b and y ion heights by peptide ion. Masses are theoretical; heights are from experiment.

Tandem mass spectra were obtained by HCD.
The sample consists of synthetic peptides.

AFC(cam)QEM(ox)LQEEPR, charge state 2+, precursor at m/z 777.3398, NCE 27
175.119 7 y1+
219.113 20 b2+
272.172 100 y2+
379.143 31 b3+
401.214 37 y3+
507.202 7 b4+
530.257 48 y4+
588.272 5 y9++
658.315 54 y5+
668.287 81 y10++
741.821 10 y11++
771.400 35 y6+
783.280 8 b6+
896.364 9 b7+
918.435 36 y7+
1024.423 6 b8+
1047.478 52 y8+
1153.465 6 b9+
1175.536 41 y9+
1282.508 5 b10+
1335.567 21 y10+

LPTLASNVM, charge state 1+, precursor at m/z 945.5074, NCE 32
150.058 1 y1+
211.144 22 b2+
249.127 5 y2+
312.192 100 b3+
425.276 35 b4+
496.313 39 b5+
583.345 13 b6+
697.388 26 b7+
796.456 23 b8+
832.423 12 y8+

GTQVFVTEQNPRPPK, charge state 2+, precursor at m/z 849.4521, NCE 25
287.135 37 b3+
341.218 59 y3+
386.203 41 b4+
497.319 8 y4+
533.272 21 b5+
594.372 62 y5+
632.340 25 b6+
656.854 30 y11++
706.388 19 y12++
708.415 27 y6+
733.388 6 b7+
770.418 11 y13++
836.474 19 y7+
862.430 6 b8+
965.516 37 y8+
990.489 10 b9+
1066.564 100 y9+
1104.532 12 b10+
1165.632 58 y10+
1312.701 68 y11+
1357.686 53 b12+
1411.769 17 y12+

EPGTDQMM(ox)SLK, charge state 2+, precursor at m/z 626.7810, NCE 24
147.113 68 y1+
227.103 2 b2+
260.197 17 y2+
347.229 66 y3+
385.172 2 b4+
434.699 6 y7++
485.223 16 y8++
494.264 51 y4+
513.733 53 y9++
562.260 32 y10++
625.305 74 y5+
753.363 80 y6+
759.298 1 b7+
868.390 100 y7+
969.438 6 y8+
1026.459 38 y9+
1106.449 4 b10+

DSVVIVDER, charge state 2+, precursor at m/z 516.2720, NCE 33
175.119 12 y1+
203.066 17 b2+
302.135 31 b3+
304.162 69 y2+
365.708 1 y6++
401.203 15 b4+
419.188 11 y3+
514.287 1 b5+
518.257 41 y4+
631.341 100 y5+
730.409 98 y6+
829.478 11 y7+

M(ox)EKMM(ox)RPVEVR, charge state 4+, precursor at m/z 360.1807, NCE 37
175.119 100 y1+
274.187 78 y2+
300.179 17 y5++
378.230 25 y6++
387.879 13 y9+++
403.230 47 y3+
451.747 10 y7++
502.298 15 y4+
599.351 85 y5+

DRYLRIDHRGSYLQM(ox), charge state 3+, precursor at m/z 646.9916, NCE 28
166.053 16 y1+
294.112 3 y2+
352.696 3 b5++
409.238 8 b6++
466.751 100 b7++
613.331 4 b9++
823.432 4 b13++
834.420 3 y13++
887.461 6 b14++
1007.473 26 y8+

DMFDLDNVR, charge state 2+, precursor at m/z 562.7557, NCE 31
175.119 11 y1+
247.075 35 b2+
274.187 1 y2+
388.230 18 y3+
394.143 4 b3+
439.722 3 y7++
503.257 29 y4+
509.170 5 b4+
616.341 58 y5+
731.368 87 y6+
878.437 100 y7+